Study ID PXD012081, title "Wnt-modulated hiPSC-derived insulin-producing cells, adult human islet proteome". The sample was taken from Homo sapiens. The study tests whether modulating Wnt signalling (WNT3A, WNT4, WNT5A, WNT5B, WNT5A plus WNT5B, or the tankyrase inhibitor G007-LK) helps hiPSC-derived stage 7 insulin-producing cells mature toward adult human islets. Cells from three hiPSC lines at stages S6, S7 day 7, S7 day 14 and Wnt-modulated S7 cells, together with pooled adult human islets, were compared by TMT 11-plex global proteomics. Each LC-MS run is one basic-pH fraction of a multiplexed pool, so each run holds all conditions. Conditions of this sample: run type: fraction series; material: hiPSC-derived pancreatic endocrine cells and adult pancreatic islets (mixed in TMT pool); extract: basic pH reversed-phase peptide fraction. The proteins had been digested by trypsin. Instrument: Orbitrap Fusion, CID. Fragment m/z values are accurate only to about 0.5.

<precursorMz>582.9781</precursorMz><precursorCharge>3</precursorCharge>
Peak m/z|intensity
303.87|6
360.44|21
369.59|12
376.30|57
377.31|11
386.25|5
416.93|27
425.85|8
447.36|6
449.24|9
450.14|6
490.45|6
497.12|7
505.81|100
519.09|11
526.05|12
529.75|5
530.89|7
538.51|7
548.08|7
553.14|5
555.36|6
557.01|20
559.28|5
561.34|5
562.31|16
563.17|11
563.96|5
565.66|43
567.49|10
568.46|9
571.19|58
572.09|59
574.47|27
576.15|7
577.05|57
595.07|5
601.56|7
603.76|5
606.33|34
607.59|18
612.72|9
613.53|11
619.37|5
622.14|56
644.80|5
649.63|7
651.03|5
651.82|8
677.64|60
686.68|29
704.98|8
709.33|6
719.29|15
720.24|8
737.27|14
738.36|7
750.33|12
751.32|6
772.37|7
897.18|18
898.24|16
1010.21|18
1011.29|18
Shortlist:
1. (tmt)-FSDNGFLMTEK(tmt) - confident, 99%
Mods: a TMT 6/10/11-plex tag on the N-terminus and a TMT 6/10/11-plex tag on K11
Theoretical neutral mass: 1745.9064 Da
Explained intensity: 49%
Bond coverage: 6 of 10
Protein: Beta-mannosidase (MANBA, O00462)
Taxon: Homo sapiens
Observed mass: 1745.912 Da
Stretches of unproven order: F1-G5
What each peak is:
- b7(2+), 505.81
- b8(2+), 571.19
- y1, 376.30
- precursor-H2O(3+), 577.05
- b9(2+), 622.14
- y3, 606.33
- b10(2+), 686.68
- y5-H2O(2+), 416.93
- b8-H2O(2+) or b3-NH3, 562.31
- y4-H2O, 719.29
- y4, 737.27
- b5, 750.33
- b9-H2O(2+), 612.72
- b6(2+), 449.24
- y4-H2O M+1, 720.24
- y5(2+), 425.85
- y4 M+1, 738.36
- b5 M+1, 751.32
- b3-H2O, 561.34